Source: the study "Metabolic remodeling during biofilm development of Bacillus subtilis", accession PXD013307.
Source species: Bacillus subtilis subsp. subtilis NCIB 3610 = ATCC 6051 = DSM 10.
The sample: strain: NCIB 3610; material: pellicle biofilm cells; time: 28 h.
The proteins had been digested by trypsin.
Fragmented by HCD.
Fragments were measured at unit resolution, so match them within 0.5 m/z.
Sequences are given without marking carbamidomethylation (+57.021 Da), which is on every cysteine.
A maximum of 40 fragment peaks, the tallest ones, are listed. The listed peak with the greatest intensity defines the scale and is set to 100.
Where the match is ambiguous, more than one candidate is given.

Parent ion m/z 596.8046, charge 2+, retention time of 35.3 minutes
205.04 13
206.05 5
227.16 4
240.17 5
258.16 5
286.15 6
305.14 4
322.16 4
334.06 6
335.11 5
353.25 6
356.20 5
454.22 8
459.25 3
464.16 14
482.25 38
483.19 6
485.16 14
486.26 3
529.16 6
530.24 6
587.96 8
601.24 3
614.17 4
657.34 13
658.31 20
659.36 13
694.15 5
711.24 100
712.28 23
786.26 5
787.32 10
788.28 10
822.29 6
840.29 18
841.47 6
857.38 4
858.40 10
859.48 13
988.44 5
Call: (pyro)-QIKEPEYFR, 0.99
PTMs: cyclisation to pyroglutamate on the N-terminus
Elemental formula: C56H81N13O16
Backbone bonds with an ion: 5 of 8
Measured neutral mass: 1191.595 Da
Order taken from the database: Q1-K3, F8-R9
Explained peaks: {"322.16": "y2+", "485.16": "y3+", "614.17": "y4+", "711.24": "y5+", "356.20": "y5++", "840.29": "y6+", "353.25": "b3+", "482.25": "b4+", "305.14": "y2-NH3+", "694.15": "y5-NH3+", "822.29": "y6-H2O+", "464.16": "b4-H2O+", "454.22": "a4+", "587.96": "p-H2O++", "483.19": "b4+ 13C", "486.26": "y3+ 13C", "712.28": "y5+ 13C", "841.47": "y6+ 13C"}